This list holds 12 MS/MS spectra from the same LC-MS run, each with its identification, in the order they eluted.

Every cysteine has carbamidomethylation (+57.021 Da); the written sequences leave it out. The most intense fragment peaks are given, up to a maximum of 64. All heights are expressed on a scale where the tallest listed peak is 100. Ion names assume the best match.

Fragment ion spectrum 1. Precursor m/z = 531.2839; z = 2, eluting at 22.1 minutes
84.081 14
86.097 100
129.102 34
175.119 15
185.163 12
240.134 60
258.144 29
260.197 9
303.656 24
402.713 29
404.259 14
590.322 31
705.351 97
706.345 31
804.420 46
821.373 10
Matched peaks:
175.119,y1 +R
404.259,y3 +KT
590.322,y5 +AD
705.351,y6 +D
804.420,y7 +V
402.713,y7++
258.144,b3 +GSL
240.134,b3-H2O
84.081,K-NH3 immonium
86.097,L/I immonium
Top candidate: GSLVDADKTR
How sure: 99%
Not ruled out: nothing close
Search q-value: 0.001
Protein match: Alanine--tRNA ligase (alaS, A0AB73G7I2)
Protein positions: 586-595
Residues the ladder does not order: G1-L3, A6-D7, K8-T9

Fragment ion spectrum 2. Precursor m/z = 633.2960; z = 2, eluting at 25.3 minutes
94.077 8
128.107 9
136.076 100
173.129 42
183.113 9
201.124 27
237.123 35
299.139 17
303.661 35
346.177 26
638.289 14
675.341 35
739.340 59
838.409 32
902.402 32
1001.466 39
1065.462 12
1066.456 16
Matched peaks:
638.289,y6
739.340,y7 +T
902.402,y8 +Y
1065.462,y9 +Y
201.124,b2 +VT
675.341,y7-CH4SO
838.409,y8-CH4SO
1001.466,y9-CH4SO
183.113,b2-H2O
346.177,b3-H2O
173.129,a2
136.076,Y immonium
1066.456,y9 isotope
Top candidate: VTYYTTM[Oxidation]SGAR
How sure: 90%
Not ruled out: nothing close
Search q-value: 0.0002
Residues the ladder does not order: V1-T2, T6-R11

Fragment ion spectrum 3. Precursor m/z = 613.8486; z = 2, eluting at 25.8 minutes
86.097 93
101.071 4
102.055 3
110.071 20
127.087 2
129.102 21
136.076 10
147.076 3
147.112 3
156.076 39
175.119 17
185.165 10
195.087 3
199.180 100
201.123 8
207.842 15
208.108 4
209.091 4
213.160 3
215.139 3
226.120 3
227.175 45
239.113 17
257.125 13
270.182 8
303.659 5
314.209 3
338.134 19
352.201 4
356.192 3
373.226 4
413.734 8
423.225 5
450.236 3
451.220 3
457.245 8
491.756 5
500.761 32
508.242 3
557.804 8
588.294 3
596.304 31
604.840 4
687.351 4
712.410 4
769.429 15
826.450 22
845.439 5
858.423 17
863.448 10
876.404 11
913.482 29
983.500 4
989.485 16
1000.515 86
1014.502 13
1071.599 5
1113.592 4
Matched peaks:
156.076,y1 +H
257.125,y2 +T
356.192,y3 +V
712.410,y6 +VTR
769.429,y7 +G
826.450,y8 +G
413.734,y8++
913.482,y9 +S
457.245,y9++
1000.515,y10 +S
500.761,y10++
1113.592,y11 +L
227.175,b2 +LL
314.209,b3 +S
239.113,y2-H2O
491.756,y10-H2O++
199.180,a2
604.840,p-H2O++
201.123,internal LS
86.097,L/I immonium
110.071,H immonium
Top candidate: LLSSGGVTRVTH
How sure: 99%
Not ruled out: nothing close
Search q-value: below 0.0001
Residues the ladder does not order: V7-R9

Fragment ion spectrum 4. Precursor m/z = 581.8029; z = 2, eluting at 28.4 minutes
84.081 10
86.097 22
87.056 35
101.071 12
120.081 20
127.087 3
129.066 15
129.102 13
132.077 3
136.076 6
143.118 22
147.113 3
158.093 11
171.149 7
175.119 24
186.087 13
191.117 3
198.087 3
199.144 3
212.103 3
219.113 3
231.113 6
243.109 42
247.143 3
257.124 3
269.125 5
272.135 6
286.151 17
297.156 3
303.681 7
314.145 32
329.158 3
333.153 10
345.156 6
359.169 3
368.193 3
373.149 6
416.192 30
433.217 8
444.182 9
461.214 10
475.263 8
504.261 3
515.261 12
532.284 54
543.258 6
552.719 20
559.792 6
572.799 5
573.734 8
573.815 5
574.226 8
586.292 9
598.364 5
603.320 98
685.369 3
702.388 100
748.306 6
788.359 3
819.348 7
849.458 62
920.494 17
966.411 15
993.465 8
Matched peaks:
175.119,y1 +R
475.263,y4 +SVN
532.284,y5 +G
603.320,y6 +A
702.388,y7 +V
849.458,y8 +F
920.494,y9 +A
129.066,b2 +GA
243.109,b3 +N
314.145,b4 +A
461.214,b5 +F
158.093,y1-NH3
272.135,y2-NH3
515.261,y5-NH3
586.292,y6-NH3
685.369,y7-NH3
543.258,b6-NH3
101.071,a2
286.151,a4
433.217,a5
572.799,p-H2O++
186.087,internal AN
191.117,internal AF-CO
219.113,internal AF
247.143,internal FV
257.124,internal ANA
333.153,internal NAF
87.056,N immonium
120.081,F immonium
Top candidate: GANAFVAGSVNR
How sure: 99%
Not ruled out: nothing close
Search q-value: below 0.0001
Residues the ladder does not order: G1-A2, S9-N11

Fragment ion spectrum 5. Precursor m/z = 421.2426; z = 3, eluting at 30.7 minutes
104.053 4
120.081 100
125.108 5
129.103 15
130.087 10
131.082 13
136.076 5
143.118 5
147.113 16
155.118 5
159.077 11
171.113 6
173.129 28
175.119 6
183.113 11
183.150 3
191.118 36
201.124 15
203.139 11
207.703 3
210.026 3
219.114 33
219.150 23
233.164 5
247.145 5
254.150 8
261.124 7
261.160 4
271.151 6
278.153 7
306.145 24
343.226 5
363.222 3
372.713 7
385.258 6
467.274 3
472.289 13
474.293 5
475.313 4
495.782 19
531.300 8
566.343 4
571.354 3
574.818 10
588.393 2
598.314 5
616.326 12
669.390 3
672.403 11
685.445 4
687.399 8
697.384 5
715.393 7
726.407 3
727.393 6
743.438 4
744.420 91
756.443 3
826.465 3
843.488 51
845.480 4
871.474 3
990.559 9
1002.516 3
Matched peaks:
147.113,y1 +K
278.153,y2 +M
687.399,y6
744.420,y7 +G
372.713,y7++
843.488,y8 +V
990.559,y9 +F
495.782,y9++
531.300,y10++ +A
574.818,y11++ +S
201.124,b2 +LS
129.103,y1-H2O
130.087,y1-NH3
261.124,y2-NH3
727.393,y7-NH3
826.465,y8-NH3
183.113,b2-H2O
254.150,b3-H2O
173.129,a2
131.082,internal SA-CO
159.077,internal SA
191.118,internal AF-CO
219.114,internal AF
219.150,internal FV-CO
247.145,internal FV
271.151,internal GGR
306.145,internal SAF
104.053,M immonium
120.081,F immonium
Top candidate: LSAFVGGRPVMK
How sure: 99%
Not ruled out: nothing close
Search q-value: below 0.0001
Residues the ladder does not order: G7-V10
Likely interfering peptide: VATVSLPR (2+, m/z 421.76): b2 171.113, y1 175.119, y3 385.258, y4 472.289, y5 571.354, y6 672.403, y7 743.438

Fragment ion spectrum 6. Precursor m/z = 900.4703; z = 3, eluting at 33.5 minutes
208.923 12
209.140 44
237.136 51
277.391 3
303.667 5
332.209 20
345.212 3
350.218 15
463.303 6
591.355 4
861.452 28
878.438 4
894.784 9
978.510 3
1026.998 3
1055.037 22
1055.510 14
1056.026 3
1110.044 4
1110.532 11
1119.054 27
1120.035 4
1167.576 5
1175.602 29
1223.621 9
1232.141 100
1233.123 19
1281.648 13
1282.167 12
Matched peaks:
861.452,y15++
1055.037,y19++
1119.054,y20++ +Q
1175.602,y21++ +I
1232.141,y22++ +L
1281.648,y23++ +V
237.136,b2 +HV
350.218,b3 +L
463.303,b4 +I
591.355,b5 +Q
978.510,b9
1110.044,y20-H2O++
1110.532,y20-NH3++
1223.621,y22-NH3++
332.209,b3-H2O
209.140,a2
894.784,p-NH3+++
Top candidate: HVLIQGNTDERGTSEYNLALGQKR
How sure: 90%
Not ruled out: nothing close
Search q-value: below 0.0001
Residues the ladder does not order: G6-D9, E10-R24

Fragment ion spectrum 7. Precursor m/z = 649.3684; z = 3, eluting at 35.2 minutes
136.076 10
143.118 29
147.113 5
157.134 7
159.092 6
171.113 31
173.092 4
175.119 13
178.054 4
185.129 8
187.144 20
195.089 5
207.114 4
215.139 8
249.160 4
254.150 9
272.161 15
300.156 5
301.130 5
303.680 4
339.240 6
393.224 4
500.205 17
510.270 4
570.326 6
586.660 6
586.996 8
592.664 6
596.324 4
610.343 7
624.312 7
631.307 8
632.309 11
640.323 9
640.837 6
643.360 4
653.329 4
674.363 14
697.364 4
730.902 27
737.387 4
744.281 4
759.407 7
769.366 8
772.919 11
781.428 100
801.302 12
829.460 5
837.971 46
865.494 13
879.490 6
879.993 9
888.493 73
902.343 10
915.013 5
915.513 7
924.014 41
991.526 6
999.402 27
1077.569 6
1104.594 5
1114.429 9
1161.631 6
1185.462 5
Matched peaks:
175.119,y1 +R
510.270,y4 +SFT
624.312,y5 +N
865.494,y7 +KL
1077.569,y9 +PD
674.363,y11++ +NR
730.902,y12++ +L
781.428,y13++ +T
837.971,y14++ +I
888.493,y15++ +T
592.664,y15+++
924.014,y16++ +A
171.113,b2 +VA
272.161,b3 +T
772.919,y13-NH3++
829.460,y14-NH3++
879.490,y15-H2O++
915.013,y16-H2O++
254.150,b3-H2O
143.118,a2
643.360,p-H2O+++
173.092,internal AT
187.144,internal TI-CO
215.139,internal TI
879.993,y15-H2O++ isotope
915.513,y16-H2O++ isotope
Top candidate: VATITLNRPDKLNSFTR
How sure: 99%
Not ruled out: nothing close
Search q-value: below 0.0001
Residues the ladder does not order: N7-R8, P9-D10, K11-L12, S14-T16

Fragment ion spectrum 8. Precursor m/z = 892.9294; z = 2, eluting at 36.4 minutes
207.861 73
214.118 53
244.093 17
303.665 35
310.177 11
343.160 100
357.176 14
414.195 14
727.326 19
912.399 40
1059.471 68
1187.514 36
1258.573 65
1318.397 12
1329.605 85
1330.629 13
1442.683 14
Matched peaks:
310.177,y2 +YK
727.326,y6
912.399,y8 +NA
1059.471,y9 +F
1187.514,y10 +Q
214.118,b2 +VN
Top candidate: VNAIAEQFNASQSDYK
How sure: 90%
Not ruled out: nothing close
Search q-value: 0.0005
Residues the ladder does not order: V1-N2, A3-E6, N9-A10, S11-D14, Y15-K16

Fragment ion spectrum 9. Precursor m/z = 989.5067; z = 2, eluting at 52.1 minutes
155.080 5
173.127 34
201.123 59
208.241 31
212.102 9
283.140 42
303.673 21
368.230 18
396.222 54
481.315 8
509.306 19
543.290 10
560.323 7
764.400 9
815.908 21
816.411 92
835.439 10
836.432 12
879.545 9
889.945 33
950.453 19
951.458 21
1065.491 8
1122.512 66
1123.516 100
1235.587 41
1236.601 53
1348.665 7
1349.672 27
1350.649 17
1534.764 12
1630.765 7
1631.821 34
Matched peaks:
764.400,y7
835.439,y8 +A
950.453,y9 +D
1065.491,y10 +D
1122.512,y11 +G
1235.587,y12 +I
1348.665,y13 +L
815.908,y17++
201.123,b2 +TV
543.290,y5-NH3
173.127,a2
212.102,internal PGG
283.140,internal PGGA
396.222,internal PGGAL
509.306,internal PGGALI
951.458,y9 isotope
Top candidate: TVFPGGALIGDDAGFLNASR
How sure: 99%
Not ruled out: nothing close
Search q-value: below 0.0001
Residues the ladder does not order: T1-V2, P4-A7, G14-R20

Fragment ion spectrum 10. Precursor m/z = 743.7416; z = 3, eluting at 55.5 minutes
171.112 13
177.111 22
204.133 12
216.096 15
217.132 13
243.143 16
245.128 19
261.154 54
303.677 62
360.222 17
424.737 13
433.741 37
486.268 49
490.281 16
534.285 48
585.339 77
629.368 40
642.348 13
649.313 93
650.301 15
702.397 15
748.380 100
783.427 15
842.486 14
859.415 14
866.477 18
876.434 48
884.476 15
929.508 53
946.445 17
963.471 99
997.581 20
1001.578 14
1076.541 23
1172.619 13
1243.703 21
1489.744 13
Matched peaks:
204.133,y2 +GK
261.154,y3 +G
360.222,y4 +V
534.285,y6 +SS
649.313,y7 +D
748.380,y8 +V
876.434,y9 +Q
963.471,y10 +S
243.143,y3-H2O
859.415,y9-NH3
946.445,y10-NH3
1172.619,y12-NH3
216.096,internal SQ
217.132,internal PF-CO
245.128,internal PF
486.268,internal PFIQ
585.339,internal PFIQV
Top candidate: GVPFIQVPTTLLSQVDSSVGGK
How sure: 90%
Not ruled out: nothing close
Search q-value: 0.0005
Residues the ladder does not order: G1-L12, G21-K22

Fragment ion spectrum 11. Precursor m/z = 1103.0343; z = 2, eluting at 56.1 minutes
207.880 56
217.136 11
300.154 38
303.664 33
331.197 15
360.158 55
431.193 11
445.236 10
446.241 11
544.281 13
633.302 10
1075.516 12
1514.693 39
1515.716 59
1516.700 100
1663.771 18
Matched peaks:
331.197,y3 +PSK
445.236,y4 +N
633.302,y6 +GM
1514.693,y14
360.158,b3 +MLD
544.281,b5 +LA
217.136,a2
300.154,internal DLA
431.193,internal AFPD
Top candidate: MLDLAFPDDIAEQLGMNPSK
How sure: 90%
Not ruled out: nothing close
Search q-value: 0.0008
Residues the ladder does not order: M1-D3, L4-A5, P7-L14, G15-M16, P18-K20

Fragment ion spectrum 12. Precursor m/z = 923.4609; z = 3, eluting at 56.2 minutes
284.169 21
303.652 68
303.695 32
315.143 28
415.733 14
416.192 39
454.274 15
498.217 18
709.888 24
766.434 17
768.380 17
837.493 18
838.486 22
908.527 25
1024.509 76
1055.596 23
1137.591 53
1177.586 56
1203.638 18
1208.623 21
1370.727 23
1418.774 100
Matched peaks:
284.169,y2 +HK
454.274,y4 +AV
837.493,y8
908.527,y9 +A
1055.596,y10 +F
315.143,b3 +AGW
416.192,b4 +T
498.217,internal PGDLD
Top candidate: AGWTPGDLDLMEINEAFAAQALAVHK
How sure: 90%
Not ruled out: nothing close
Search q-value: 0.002
Residues the ladder does not order: A1-W3, P5-A16, A19-L22, A23-V24, H25-K26

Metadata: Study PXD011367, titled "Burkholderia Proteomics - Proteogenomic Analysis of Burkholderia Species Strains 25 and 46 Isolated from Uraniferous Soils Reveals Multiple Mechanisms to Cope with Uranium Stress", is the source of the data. Sample source (organism): Burkholderia sp. H5.7(2011). Recorded for this sample: strain: SRS-46; genome: SAMN08567954; material: cells; treatment: uranyl nitrate; dose: 1000 µM uranium; time: 1 day; medium: 4 M medium with 0.04% yeast extract. Cleavage enzyme: trypsin. Tandem mass spectra were obtained on Q Exactive.